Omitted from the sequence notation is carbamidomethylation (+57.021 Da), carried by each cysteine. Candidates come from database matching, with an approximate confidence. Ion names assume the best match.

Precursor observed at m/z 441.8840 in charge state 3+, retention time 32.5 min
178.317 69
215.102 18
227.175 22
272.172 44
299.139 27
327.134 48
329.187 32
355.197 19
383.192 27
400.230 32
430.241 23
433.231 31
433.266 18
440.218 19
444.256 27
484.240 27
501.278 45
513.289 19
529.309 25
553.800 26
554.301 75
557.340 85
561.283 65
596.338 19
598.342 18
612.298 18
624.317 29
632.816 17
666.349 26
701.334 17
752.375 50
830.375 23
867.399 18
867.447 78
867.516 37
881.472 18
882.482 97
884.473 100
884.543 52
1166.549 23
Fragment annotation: 561.283 [y9++]; 701.334 [z6+]; 830.375 [z7+]; 624.317 [c5+]; 867.399 [c7+]; 1166.549 [c10+]
Top hit: AMFKEDQDAIR
P(correct): 85%
Other candidates: another sequence or form (15%)
Modifications: none
Chemical formula: C56H90N16O19S
Theoretical neutral mass: 1322.6289 Da
Error: +1.0 ppm
Explained intensity: 12%
Cleavages seen: 5 of 10
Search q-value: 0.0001
Order not shown by the fragments: A1-M2, F3-K4, D6-Q7, D8-I10

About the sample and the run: Sample details: organism: Homo sapiens; method: Orbitrap Fusion Lumos, trypsin digest, EThcD. The sample was digested using trypsin. Fragmentation was done with EThcD.